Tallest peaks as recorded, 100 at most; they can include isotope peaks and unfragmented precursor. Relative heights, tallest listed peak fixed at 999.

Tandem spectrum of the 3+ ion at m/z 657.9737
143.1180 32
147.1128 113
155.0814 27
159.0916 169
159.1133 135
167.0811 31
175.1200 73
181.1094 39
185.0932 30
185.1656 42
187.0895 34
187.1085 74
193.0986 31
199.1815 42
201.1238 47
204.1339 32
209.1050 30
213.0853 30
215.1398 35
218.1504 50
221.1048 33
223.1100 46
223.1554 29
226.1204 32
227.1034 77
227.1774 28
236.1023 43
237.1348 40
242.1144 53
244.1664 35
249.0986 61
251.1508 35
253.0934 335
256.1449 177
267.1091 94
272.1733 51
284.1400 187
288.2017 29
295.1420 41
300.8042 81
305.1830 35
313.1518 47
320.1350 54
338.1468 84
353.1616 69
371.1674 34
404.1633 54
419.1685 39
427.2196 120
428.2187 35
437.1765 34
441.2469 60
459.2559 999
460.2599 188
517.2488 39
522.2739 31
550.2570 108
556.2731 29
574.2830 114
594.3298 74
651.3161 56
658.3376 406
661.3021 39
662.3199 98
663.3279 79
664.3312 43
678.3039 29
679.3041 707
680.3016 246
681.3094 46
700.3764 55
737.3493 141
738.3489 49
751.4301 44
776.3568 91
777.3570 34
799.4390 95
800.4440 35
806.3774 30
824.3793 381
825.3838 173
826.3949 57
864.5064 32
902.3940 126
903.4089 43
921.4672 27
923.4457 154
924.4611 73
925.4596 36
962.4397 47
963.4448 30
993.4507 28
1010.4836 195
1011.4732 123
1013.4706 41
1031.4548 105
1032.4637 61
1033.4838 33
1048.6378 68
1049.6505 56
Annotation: y1 (147.1128); internal-PG (155.0814); immonium W (159.0916); internal-SV-28 (159.1133); internal-PS-18 (167.0811); internal-PS (185.0932); internal-SV (187.1085); y2-17 (201.1238); internal-DP (213.0853); y2 (218.1504); internal-Q[Deamidated]P (227.1034); internal-PGS (242.1144); b2 (253.0934); internal-PW-28 (256.1449); internal-PW (284.1400); y3 (305.1830); internal-PGSA (313.1518); b4-18 (419.1685); internal-PSLQ[Deamidated] (427.2196); internal-PSLQ[Deamidated] 13C (428.2187); b4 (437.1765); y5-18 (441.2469); y5 (459.2559); y5 13C (460.2599); b5 (550.2570); y6-18 (556.2731); y6 (574.2830); b6 (679.3041); b6 13C (680.3016); b6 13C2 (681.3094); y7 (737.3493); y7 13C (738.3489); b7 (776.3568); b7 13C (777.3570); y8 (824.3793); y8 13C (825.3838); y9 (923.4457); b8 (962.4397); b8 13C (963.4448); y10-17 (993.4507); y10 (1010.4836); b9-18 (1031.4548); b9-18 13C (1032.4637)
Top candidate: HDPSLQ[Deamidated]PWSVSYDPGSAK (prob. 0.99)
Elemental formula: C88H126N22O30; Calculated monoisotopic mass: 1970.9010 Da; Precursor mass error: -0.9 ppm; Matched intensity: 64%; Protein match: Carbonic anhydrase 3 (Ca3, P14141); Protein positions: 40-57; Protein's organism: Rattus norvegicus; Observed mass: 1970.899 Da

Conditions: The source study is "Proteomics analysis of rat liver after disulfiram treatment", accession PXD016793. Organism of origin: Rattus norvegicus. Experimental condition: strain: Sprague-Dawley; material: liver; treatment: none (standard diet alone); dose: 0 mg/kg body weight; medium: standard diet; time: 12 weeks. Protease used: trypsin. Fragmentation by HCD; spectra measured on Q Exactive.